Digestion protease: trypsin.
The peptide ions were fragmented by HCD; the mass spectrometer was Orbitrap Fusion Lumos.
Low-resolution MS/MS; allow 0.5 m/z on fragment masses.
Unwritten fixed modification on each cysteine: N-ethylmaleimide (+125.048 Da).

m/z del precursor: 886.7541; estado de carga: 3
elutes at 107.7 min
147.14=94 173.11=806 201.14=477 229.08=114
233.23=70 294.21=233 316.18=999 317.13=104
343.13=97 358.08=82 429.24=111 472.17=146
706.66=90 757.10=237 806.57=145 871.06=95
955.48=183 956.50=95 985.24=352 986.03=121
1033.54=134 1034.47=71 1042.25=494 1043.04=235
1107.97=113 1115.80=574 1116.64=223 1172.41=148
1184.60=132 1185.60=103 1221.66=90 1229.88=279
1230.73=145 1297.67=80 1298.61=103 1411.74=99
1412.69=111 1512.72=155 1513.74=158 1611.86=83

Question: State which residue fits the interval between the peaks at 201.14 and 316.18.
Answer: A difference of 115.04 is observed; it matches aspartate (D), residue mass 115.03.

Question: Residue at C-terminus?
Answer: It is lysine (K).

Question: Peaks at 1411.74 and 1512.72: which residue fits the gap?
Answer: A difference of 100.98 is observed; it matches threonine (T), residue mass 101.05.

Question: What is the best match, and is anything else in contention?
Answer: SLDLFNCEVTNLNDYRENVFK
Est. probability: 0.99
Alternatives: none in contention

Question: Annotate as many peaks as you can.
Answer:
y1 147.14
y2 294.21
y7 955.48
y9 1184.60
y10 1297.67
y11 1411.74
y11²⁺ 706.66
y12 1512.72
y12²⁺ 757.10
y13 1611.86
y13²⁺ 806.57
y14²⁺ 871.06
y15²⁺ 985.24
y16²⁺ 1042.25
y17²⁺ 1115.80
y18²⁺ 1172.41
y19²⁺ 1229.88
b2 201.14
b3 316.18
b4 429.24
a2 173.11
y7 13C 956.50
y9 13C 1185.60
y12 13C 1513.74

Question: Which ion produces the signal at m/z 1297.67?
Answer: m/z: 1297.67 | Ion: y10 | Description: the last 10 residues (LNDYRENVFK), charge 1+

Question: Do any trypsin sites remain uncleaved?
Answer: Missed cleavage count: 1; located after R16.

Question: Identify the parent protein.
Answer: Acidic leucine-rich nuclear phosphoprotein 32 family member A (ANP32A, P39687, Homo sapiens), residues 117 to 137.